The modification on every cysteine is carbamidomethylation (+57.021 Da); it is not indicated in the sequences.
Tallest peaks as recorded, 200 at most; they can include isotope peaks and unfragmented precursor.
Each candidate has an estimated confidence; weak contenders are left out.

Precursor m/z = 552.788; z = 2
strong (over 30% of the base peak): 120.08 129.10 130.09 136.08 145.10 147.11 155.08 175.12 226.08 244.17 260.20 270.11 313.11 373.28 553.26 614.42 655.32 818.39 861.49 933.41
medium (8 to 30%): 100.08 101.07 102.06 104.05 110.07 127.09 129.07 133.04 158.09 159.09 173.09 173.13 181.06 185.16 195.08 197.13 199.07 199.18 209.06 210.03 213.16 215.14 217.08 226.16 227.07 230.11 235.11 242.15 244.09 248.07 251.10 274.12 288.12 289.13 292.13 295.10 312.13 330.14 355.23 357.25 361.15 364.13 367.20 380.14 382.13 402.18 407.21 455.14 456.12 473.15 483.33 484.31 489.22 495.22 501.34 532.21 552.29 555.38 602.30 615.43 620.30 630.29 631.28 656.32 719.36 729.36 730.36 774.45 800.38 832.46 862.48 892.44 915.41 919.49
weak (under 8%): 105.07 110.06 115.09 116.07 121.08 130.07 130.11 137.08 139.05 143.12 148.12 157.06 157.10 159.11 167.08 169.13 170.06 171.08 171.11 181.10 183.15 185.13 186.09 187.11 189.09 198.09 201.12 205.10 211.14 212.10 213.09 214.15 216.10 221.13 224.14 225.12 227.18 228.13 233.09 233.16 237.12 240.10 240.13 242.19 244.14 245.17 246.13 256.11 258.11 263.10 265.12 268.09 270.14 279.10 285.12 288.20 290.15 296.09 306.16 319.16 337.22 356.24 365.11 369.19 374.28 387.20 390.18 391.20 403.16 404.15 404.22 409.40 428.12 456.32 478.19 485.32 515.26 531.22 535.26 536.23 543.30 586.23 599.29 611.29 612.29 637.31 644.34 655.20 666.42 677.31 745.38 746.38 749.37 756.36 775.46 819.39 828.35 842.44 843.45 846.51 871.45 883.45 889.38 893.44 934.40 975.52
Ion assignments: 147.11 [y(1)+], 260.20 [y(2)+], 373.28 [y(3)+], 501.34 [y(4)+], 614.42 [y(5)+], 774.45 [y(6)+], 861.49 [y(7)+], 975.52 [y(8)+], 244.09 [b(2)+], 129.10 [y(1)-H2O+], 130.09 [y(1)-NH3+], 242.19 [y(2)-H2O+], 483.33 [y(4)-H2O+], 484.31 [y(4)-NH3+], 226.08 [b(2)-H2O+], 227.07 [b(2)-NH3+], 313.11 [b(3)-H2O+], 473.15 [b(4)-H2O+], 586.23 [b(5)-H2O+], 828.35 [b(7)-NH3+], 102.06 [a(1)+], 216.10 [a(2)+], 355.23 [int LQL], 361.15 [int SCL], 402.18 [int CLQ], 515.26 [int CLQL], 101.07 [imm Q], 133.04 [imm C(cam)], 130.11 [y(1)-H2O+ iso1], 148.12 [y(1)+ iso1], 356.24 [int LQL iso1], 374.28 [y(3)+ iso1], 485.32 [y(4)-NH3+ iso1], 615.43 [y(5)+ iso1], 775.46 [y(6)+ iso1], 862.48 [y(7)+ iso1]
Proposed sequence: ENSCLQLLK - confident
Modifications: only the fixed ones; Elemental formula: C46H81N13O16S; Intensity explained: 28%; Bonds covered: 8 of 8; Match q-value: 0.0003; Protein: Phytanoyl-CoA dioxygenase family protein (DPMN_108274, A0A9D4K8T4); Order taken from the database: none

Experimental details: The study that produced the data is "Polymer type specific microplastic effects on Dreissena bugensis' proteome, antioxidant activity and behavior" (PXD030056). Species sampled: Dreissena rostriformis bugensis. Sample conditions: material: digestive gland. For digestion, trypsin was used. For these measurements the instrument was Q Exactive HF-X.